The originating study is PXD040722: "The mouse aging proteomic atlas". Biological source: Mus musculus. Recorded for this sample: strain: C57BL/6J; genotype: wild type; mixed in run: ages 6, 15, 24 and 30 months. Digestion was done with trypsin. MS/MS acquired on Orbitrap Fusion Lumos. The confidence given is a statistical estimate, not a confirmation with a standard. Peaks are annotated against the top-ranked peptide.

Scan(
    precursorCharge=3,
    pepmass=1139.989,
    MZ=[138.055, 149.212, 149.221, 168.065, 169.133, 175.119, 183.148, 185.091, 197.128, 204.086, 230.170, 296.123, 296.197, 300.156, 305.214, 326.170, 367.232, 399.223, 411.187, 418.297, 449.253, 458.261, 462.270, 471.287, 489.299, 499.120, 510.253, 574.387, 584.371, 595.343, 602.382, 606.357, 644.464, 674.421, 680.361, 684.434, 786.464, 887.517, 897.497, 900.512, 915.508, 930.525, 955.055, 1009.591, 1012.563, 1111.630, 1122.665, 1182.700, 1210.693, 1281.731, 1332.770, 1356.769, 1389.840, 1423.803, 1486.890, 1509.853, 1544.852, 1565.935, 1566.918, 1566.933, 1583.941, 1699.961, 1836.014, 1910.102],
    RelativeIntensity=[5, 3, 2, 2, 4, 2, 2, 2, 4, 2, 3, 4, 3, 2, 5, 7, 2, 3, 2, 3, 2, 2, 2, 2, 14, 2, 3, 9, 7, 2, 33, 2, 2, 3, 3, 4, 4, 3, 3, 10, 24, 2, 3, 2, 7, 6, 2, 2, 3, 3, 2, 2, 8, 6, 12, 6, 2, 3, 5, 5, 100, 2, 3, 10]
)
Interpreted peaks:
mz,ion
175.119,y(1)+ +R
462.270,y(4)+ +SVT
674.421,y(6)+ +VI
900.512,y(8)+ +PE
1389.840,y(10)+ +GK[TMTpro]
1486.890,y(11)+ +P
1583.941,y(12)+ +P
955.055,y(15)++ +PID
489.299,b(2)+ +[TMTpro]-PS
602.382,b(3)+ +L
786.464,b(5)+ +PS
915.508,b(6)+ +E
1012.563,b(7)+ +P
1111.630,b(8)+ +V
1210.693,b(9)+ +V
1281.731,b(10)+ +A
1509.853,b(12)+ +LD
1565.935,y(12)-H2O+
1566.918,y(12)-NH3+
471.287,b(2)-H2O+
584.371,b(3)-H2O+
897.497,b(6)-H2O+
574.387,a(3)+
887.517,a(6)+
1182.700,a(9)+
169.133,PV-CO internal
185.091,PS internal
197.128,PV internal
296.197,PVV internal
300.156,ALD internal
326.170,EPV internal
367.232,PVVA internal
399.223,VALD internal
411.187,PSEP internal
510.253,PSEPV internal
595.343,PVVALD internal
684.434,PPGK[TMTpro] internal
305.214,tag ion
1566.933,y(12)-H2O+ iso1
ID: [TMTpro]-PSLPSEPVVALDPIDPPGK[TMTpro]PEVISVTR
Probability correct: 99%
Modified residues: a TMTpro tag on the N-terminus and a TMTpro tag on K19; Share of listed intensity explained: 82%; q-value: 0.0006; From protein: Titin (Ttn, A2ASS6); Precursor neutral mass: 3416.945 Da; Order not fixed by the main ion series: P1-S2, P4-S5, L11-D12, P13-D15, G18-K19, P20-E21, V22-I23, S24-T26